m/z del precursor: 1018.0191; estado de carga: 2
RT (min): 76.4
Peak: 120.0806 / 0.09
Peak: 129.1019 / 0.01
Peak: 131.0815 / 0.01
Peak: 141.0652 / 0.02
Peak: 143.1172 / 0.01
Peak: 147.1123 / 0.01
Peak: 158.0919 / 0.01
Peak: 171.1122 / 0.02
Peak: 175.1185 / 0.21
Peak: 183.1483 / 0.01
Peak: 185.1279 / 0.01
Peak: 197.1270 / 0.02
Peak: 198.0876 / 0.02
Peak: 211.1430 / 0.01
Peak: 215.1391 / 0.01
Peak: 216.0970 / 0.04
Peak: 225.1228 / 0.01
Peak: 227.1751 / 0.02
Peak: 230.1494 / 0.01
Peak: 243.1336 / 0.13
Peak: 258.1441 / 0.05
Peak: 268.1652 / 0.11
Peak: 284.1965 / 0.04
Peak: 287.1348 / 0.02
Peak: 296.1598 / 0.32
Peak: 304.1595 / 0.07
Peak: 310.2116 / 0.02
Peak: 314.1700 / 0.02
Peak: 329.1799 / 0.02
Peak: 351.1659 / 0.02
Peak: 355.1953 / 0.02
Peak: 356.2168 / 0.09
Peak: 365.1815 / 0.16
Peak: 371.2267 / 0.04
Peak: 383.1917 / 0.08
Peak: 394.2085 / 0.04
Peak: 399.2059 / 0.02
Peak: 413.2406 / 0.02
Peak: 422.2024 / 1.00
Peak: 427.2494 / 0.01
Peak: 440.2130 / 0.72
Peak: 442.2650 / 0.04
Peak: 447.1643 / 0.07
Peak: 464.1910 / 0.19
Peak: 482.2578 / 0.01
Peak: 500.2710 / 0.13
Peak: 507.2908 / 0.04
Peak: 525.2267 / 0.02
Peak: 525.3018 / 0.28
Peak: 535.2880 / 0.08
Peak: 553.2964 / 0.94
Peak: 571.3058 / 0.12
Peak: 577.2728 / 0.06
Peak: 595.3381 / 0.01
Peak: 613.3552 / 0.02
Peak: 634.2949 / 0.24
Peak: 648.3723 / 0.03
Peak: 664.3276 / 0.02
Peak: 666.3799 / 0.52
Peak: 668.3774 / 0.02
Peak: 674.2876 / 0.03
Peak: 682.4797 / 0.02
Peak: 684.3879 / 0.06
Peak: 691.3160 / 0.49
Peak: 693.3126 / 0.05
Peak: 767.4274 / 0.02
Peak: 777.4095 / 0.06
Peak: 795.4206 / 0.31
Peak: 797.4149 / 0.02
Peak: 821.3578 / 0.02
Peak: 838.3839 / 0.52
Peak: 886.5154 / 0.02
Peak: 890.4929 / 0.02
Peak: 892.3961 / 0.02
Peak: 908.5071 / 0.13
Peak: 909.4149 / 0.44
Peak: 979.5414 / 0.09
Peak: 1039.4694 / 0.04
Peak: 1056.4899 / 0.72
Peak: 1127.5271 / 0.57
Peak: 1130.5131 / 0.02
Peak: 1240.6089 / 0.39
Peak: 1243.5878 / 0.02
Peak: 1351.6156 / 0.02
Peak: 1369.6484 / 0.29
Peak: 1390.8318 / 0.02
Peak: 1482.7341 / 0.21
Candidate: [Gln->pyro-Glu]-QLASGLLELAFAFGGLC[Carbamidomethyl]ER
Confidence: near certain, 99%
Formula: C92H143N23O27S
Error: -0.4 ppm
Backbone bonds with an ion: 17 of 18
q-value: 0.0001
Observed mass: 2034.024 Da
Order taken from the database: Q1-L2
Assignments: 422.2024 is b5-H2O, 553.2964 is b6, 440.2130 is b5, 1056.4899 is y9, 1127.5271 is y10, 838.3839 is y7, 666.3799 is b7, 691.3160 is y6, 909.4149 is y8, 1240.6089 is y11, 296.1598 is b3, 795.4206 is b8, 1369.6484 is y12, 525.3018 is a6, 634.2949 is y5, 175.1185 is y1, 1482.7341 is y13, 464.1910 is y3, 365.1815 is b4-H2O, 908.5071 is b9, 243.1336 is int(LE), 268.1652 is a3, 356.2168 is int(LLE), 120.0806 is immonium F, 979.5414 is b10, 535.2880 is b6-H2O, 383.1917 is b4, 447.1643 is y3-NH3, 304.1595 is y2, 777.4095 is b8-H2O, 577.2728 is y4, 258.1441 is int(SGL), 284.1965 is int(GLL), 371.2267 is int(SGLL), 216.0970 is int(ASG), 1039.4694 is y9-NH3, 674.2876 is y6-NH3, 648.3723 is b7-H2O, 767.4274 is a8, 198.0876 is int(ASG-H2O), 821.3578 is y7-NH3, 329.1799 is int(LASG), 314.1700 is int(ELA), 355.1953 is a4, 287.1348 is y2-NH3, 227.1751 is int(LL), 171.1122 is int(GL), 413.2406 is int(GLLE), 197.1270 is a2, 892.3961 is y8-NH3, 890.4929 is b9-H2O, 143.1172 is int(GL-CO), 215.1391 is int(LE-CO), 158.0919 is y1-NH3, 225.1228 is b2, 185.1279 is int(LA)

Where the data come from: Organism(s): Homo sapiens. Experimental condition: strain: HEK293T; material: nuclear extract pull-down; extract: mononucleosome pull-down, in-gel digest; bait: H2AK119ub1 mononucleosome and unmodified H2A mononucleosome mixed. Digestion of the proteins employed trypsin. Setup: Q Exactive, HCD.